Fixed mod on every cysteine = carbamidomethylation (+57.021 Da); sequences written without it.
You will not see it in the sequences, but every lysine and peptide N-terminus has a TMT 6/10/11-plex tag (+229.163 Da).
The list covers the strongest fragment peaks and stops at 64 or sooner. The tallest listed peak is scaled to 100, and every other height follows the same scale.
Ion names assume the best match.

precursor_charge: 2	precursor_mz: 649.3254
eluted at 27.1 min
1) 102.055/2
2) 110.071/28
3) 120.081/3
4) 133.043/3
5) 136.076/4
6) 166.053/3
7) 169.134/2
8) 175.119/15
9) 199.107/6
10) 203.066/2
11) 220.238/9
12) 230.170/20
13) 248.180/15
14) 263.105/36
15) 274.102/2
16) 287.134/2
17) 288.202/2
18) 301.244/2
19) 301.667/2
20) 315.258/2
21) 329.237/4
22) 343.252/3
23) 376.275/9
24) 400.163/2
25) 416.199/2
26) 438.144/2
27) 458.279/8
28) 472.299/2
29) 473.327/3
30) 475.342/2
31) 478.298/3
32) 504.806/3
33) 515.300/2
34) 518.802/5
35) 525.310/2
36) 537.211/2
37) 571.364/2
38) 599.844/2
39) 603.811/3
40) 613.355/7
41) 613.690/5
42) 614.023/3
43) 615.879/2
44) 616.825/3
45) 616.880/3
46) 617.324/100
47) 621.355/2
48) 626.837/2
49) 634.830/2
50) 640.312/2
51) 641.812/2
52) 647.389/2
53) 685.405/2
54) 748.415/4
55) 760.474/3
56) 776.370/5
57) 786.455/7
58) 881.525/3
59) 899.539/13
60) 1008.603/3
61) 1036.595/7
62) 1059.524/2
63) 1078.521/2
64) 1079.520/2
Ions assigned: [(102.055, "imm(E)"), (120.081, "imm(F)"), (175.119, "y1"), (230.170, "whole tag"), (287.134, "y2-NH3"), (315.258, "a1"), (343.252, "b1"), (458.279, "b2"), (515.300, "b3"), (617.324, "precursor-CH4SO²⁺"), (640.312, "precursor-H2O²⁺"), (776.370, "y8-CH4SO"), (1059.524, "b9-CH4SO")]
Putative IDs:
1. LDGGM[+15.9949]FGAER - 0.90
Precursor mass error: +2.1 ppm
Explained intensity: 41%
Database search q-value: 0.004
Source protein: GAF domain-containing protein (E8L03_01910, A0ABX6NAY6)
Protein positions: 378-387
Protein's organism: Oceanidesulfovibrio marinus

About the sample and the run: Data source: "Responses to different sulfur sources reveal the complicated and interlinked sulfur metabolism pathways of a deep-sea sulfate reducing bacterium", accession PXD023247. Species sampled: Oceanidesulfovibrio marinus. The sample: run type: fraction series; strain: CS1; material: cells. Proteolysis: trypsin. The mass spectrometer used was Q Exactive Plus, with HCD as the fragmentation method.